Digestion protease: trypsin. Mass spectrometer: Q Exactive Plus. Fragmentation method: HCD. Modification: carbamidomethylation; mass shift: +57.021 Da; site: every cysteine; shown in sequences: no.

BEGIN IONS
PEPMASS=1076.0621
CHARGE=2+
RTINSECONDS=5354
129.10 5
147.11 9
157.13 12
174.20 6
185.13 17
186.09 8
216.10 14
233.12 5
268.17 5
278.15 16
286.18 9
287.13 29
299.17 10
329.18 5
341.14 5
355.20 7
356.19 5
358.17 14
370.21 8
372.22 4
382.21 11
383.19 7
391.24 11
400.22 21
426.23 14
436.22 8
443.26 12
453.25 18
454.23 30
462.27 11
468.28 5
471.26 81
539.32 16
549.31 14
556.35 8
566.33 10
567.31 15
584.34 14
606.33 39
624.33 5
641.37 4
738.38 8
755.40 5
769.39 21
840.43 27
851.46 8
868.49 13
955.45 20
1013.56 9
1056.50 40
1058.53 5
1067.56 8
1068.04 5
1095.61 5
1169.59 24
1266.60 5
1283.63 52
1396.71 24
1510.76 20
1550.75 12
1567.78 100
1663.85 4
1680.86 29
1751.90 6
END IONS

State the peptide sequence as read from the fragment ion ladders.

Precursor neutral mass is 2150.110 Da (m/z 1076.0621, charge state 2+).

y ions read from the C-terminal end; the starting point is water plus a proton (19.018):
y1 147.11: +128.09 = K
y2 278.15: +131.04 = M
y3 391.24: +113.09 = L/I
y4 462.27: +71.03 = A
y5 549.31: +87.04 = S
y6 606.33: +57.02 = G
y7 769.39: +163.06 = Y
y8 840.43: +71.04 = A
y9 955.45: +115.02 = D
y10 1056.50: +101.05 = T
y11 1169.59: +113.09 = L/I
y12 1283.63: +114.04 = N
y13 1396.71: +113.08 = L/I
y14 1510.76: +114.05 = N
y15 1567.78: +57.02 = G
y16 1680.86: +113.08 = L/I
y17 1751.90: +71.04 = A
From the last y ion up to MH+: 399.22 = an unresolved gap

b ladder (N-terminus first), start = proton (1.007):
b2 185.13: +184.12 = a gap that fits A + L/I (order open)
b3 286.18: +101.05 = T
b4 400.22: +114.04 = N
b5 471.26: +71.04 = A
b6 584.34: +113.08 = L/I
b7 641.37: +57.03 = G
b8 755.40: +114.03 = N
b9 868.49: +113.09 = L/I
b11 1095.61: +227.12 = a gap that fits A + R, or L/I + N, or Q + V (order open)

These singly charged ions give only part of the sequence: <184.12>TNALGNLNLTDAYGSALMK. L stands for leucine or isoleucine, which have the same mass.

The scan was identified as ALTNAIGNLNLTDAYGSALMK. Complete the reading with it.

184.12 Da is AL, whose residues add up to 184.121.
Whole peptide: calculated 2150.104 Da, measured 2150.110.

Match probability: 0.99
Fragment assignments: y1 +K (147.11) | y2 +M (278.15) | y3 +L (391.24) | y4 +A (462.27) | y5 +S (549.31) | y6 +G (606.33) | y7 +Y (769.39) | y8 +A (840.43) | y9 +D (955.45) | y10 +T (1056.50) | y11 +L (1169.59) | y12 +N (1283.63) | y13 +L (1396.71) | y14 +N (1510.76) | y15 +G (1567.78) | y16 +I (1680.86) | y17 +A (1751.90) | b2 +AL (185.13) | b3 +T (286.18) | b4 +N (400.22) | b5 +A (471.26) | b6 +I (584.34) | b7 +G (641.37) | b8 +N (755.40) | b9 +L (868.49) | b11 +NL (1095.61) | y1-H2O (129.10) | y12-NH3 (1266.60) | y15-NH3 (1550.75) | b3-H2O (268.17) | b4-H2O (382.21) | b4-NH3 (383.19) | b5-H2O (453.25) | b5-NH3 (454.23) | b6-H2O (566.33) | b6-NH3 (567.31) | b7-NH3 (624.33) | b8-NH3 (738.38) | b9-NH3 (851.46) | a2 (157.13) | a4 (372.22) | a5 (443.26) | a6 (556.35) | NA internal (186.09) | TN internal (216.10) | TNA internal (287.13) | NAI internal (299.17) | LTN internal (329.18) | NAIG internal (356.19)